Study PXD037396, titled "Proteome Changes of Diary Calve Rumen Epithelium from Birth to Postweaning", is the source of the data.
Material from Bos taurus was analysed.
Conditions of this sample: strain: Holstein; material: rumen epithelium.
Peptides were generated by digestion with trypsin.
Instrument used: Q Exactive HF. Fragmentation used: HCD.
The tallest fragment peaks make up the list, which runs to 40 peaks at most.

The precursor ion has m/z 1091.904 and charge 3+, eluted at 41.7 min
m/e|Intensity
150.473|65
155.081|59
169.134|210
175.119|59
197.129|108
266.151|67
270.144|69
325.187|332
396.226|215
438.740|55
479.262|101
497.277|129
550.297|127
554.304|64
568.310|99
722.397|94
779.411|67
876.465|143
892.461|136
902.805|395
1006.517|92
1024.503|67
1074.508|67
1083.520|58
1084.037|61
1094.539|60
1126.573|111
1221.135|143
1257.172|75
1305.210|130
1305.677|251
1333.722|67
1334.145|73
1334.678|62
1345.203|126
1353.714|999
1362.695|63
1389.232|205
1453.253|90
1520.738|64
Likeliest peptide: TAPVQAPPAPVVVTETPEPTMTSGVYRPPGAR
Certainty: about even, 60%
Competing matches: anything else - about even, 40%
Fragment assignments: y1 = 175.119, y23²⁺ = 1221.135, y26²⁺ = 1353.714, y28²⁺ = 1453.253, b3 = 270.144, b5 = 497.277, b6 = 568.310, b27²⁺ = 1389.232, y26-NH3²⁺ = 1345.203, b2-H2O = 155.081, b5-H2O = 479.262, b6-H2O = 550.297, int(PV-CO) = 169.134, int(PV) = 197.129, int(APP) = 266.151, int(PVQ) = 325.187, int(APVQ) = 396.226